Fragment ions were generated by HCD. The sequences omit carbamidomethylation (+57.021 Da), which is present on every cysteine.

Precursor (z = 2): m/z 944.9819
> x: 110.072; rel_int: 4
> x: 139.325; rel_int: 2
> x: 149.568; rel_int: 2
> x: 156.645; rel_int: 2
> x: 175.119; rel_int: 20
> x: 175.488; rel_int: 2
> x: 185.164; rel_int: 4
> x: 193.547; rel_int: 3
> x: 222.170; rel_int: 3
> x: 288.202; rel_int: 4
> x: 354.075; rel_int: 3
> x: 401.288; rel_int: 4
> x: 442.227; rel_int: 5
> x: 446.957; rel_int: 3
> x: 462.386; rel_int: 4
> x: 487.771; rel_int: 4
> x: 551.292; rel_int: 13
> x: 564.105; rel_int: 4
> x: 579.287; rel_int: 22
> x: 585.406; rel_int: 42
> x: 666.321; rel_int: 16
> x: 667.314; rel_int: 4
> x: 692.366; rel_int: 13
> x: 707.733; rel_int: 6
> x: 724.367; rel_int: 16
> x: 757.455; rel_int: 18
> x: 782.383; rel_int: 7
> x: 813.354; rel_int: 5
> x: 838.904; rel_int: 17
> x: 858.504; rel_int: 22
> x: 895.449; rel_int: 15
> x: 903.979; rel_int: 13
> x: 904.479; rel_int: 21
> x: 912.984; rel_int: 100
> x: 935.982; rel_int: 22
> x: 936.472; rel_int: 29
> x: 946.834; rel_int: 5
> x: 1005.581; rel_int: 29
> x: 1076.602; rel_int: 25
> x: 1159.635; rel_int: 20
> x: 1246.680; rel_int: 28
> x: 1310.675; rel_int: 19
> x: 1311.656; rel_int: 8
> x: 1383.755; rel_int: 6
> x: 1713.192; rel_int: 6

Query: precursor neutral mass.
By the relation M = (m/z − 1.00728) × 2, M is 1887.949 Da.

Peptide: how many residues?
A total of 17 residues.

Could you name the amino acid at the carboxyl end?
Arginine, written R.

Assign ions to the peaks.
175.119 -> y1 | 288.202 -> y2 | 401.288 -> y3 | 585.406 -> y5 | 757.455 -> y7 | 858.504 -> y8 | 1005.581 -> y9 | 1076.602 -> y10 | 1310.675 -> y12 | 724.367 -> y13++ | 838.904 -> y15++ | 895.449 -> y16++ | 442.227 -> b4 | 579.287 -> b5 | 666.321 -> b6 | 813.354 -> b7 | 1246.680 -> y12-CH4SO | 692.366 -> y13-CH4SO++ | 185.164 -> a2 | 551.292 -> a5 | 912.984 -> precursor-CH4SO++ | 935.982 -> precursor-H2O++ | 936.472 -> precursor-NH3++ | 110.072 -> H immonium

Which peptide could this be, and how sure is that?
VLNDHSM(ox)AFTGDALLIR (0.99)

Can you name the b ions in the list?
b4, b5, b6 and b7.

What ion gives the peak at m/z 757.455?
The peak at m/z 757.455 is assigned to y7, which represents the last 7 residues (GDALLIR), charge 1+.

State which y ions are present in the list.
y1, y2, y3, y5, y7, y8, y9, y10, y12, y13, y15 and y16.

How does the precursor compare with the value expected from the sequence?
The error is -1.1 ppm, given a calculated m/z of 944.9829.